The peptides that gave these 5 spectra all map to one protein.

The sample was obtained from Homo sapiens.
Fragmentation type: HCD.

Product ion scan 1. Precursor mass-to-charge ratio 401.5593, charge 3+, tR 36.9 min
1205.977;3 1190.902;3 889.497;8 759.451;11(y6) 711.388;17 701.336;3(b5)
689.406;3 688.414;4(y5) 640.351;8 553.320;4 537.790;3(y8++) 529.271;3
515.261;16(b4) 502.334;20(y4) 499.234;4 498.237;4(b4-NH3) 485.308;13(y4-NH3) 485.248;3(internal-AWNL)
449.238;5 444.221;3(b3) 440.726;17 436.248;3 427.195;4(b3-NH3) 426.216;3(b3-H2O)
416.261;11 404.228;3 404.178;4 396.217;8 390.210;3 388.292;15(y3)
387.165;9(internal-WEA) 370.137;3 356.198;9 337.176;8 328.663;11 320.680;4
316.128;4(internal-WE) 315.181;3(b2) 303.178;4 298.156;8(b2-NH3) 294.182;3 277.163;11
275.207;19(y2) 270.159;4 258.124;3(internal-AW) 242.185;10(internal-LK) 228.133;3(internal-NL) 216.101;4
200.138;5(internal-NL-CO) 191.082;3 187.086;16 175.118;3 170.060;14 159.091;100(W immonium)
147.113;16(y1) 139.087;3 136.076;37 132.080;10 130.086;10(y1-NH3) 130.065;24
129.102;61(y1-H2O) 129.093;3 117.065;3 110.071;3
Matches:
1. KWEAWNLKK: firm

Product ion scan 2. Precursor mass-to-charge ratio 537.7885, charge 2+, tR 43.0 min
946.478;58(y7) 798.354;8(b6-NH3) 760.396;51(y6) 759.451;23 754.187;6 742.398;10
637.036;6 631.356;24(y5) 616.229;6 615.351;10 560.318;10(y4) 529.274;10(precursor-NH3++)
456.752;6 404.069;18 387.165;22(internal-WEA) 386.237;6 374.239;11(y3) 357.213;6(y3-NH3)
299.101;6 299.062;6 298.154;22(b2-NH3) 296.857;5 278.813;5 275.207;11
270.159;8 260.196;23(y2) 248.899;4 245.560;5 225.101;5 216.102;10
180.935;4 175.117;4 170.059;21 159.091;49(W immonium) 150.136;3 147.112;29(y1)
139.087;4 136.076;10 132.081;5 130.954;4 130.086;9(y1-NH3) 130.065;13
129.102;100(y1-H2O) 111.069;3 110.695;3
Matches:
1. KWEAWNLK: firm

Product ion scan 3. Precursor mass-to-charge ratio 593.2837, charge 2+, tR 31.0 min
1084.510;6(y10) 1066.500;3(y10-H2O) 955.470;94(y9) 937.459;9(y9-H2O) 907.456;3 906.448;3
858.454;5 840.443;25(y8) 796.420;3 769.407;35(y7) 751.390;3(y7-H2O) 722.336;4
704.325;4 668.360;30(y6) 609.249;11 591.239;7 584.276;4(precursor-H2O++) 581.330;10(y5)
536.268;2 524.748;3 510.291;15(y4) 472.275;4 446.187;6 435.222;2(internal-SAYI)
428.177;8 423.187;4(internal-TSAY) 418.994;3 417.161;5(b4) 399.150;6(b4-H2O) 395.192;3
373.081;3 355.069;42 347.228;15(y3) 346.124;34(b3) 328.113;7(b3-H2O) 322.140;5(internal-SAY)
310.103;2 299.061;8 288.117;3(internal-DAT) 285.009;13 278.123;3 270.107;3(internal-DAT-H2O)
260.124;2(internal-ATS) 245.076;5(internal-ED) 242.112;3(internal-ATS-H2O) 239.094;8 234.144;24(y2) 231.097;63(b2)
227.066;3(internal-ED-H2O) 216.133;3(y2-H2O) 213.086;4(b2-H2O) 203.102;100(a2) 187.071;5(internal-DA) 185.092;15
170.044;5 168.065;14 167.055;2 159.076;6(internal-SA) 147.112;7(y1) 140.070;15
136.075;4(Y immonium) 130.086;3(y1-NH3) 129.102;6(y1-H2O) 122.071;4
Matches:
1. TEDATSAYISK: firm

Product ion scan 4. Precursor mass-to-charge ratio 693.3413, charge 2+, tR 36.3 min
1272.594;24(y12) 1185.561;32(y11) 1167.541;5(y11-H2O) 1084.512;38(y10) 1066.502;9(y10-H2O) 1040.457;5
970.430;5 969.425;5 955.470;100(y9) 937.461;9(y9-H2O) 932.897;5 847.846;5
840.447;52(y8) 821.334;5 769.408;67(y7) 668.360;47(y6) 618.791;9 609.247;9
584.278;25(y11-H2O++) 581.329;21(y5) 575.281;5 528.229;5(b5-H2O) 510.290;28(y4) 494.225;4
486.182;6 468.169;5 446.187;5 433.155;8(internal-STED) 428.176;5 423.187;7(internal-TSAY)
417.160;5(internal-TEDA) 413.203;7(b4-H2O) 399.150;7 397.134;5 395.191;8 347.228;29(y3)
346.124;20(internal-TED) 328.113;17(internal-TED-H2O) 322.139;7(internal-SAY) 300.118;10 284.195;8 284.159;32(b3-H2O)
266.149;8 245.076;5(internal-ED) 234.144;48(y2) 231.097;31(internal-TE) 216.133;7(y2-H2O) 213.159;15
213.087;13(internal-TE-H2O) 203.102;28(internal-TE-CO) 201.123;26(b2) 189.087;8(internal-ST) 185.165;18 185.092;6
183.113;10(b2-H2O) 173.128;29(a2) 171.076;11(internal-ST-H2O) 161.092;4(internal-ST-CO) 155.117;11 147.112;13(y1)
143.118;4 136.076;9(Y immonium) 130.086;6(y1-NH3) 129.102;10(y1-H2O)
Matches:
1. LSTEDATSAYISK: firm

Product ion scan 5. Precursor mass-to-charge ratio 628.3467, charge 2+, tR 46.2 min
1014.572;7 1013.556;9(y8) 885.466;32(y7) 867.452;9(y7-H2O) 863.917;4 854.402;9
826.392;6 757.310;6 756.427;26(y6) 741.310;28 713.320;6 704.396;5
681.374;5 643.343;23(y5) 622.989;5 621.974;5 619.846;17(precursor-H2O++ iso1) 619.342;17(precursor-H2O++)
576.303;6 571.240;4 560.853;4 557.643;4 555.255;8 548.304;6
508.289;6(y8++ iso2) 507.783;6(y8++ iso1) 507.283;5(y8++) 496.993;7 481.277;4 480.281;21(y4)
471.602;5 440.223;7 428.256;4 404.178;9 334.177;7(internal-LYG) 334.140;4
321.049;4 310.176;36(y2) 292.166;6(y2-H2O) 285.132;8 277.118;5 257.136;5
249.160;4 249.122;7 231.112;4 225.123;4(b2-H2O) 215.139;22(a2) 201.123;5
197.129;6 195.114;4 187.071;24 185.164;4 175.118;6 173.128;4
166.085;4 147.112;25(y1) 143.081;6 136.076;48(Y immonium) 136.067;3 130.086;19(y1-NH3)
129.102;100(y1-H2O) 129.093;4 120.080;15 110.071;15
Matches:
1. ELKELYGLYK: firm

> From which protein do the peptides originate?
Acyl-CoA-binding domain-containing protein 7 (ACBD7, Q8N6N7).

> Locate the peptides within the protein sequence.
ELKELYGLYK (25-34), KWEAWNLK (56-63), KWEAWNLKK (56-64), LSTEDATSAYISK (66-78), TEDATSAYISK (68-78).

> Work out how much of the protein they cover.
36% coverage, from 32 of 88 residues.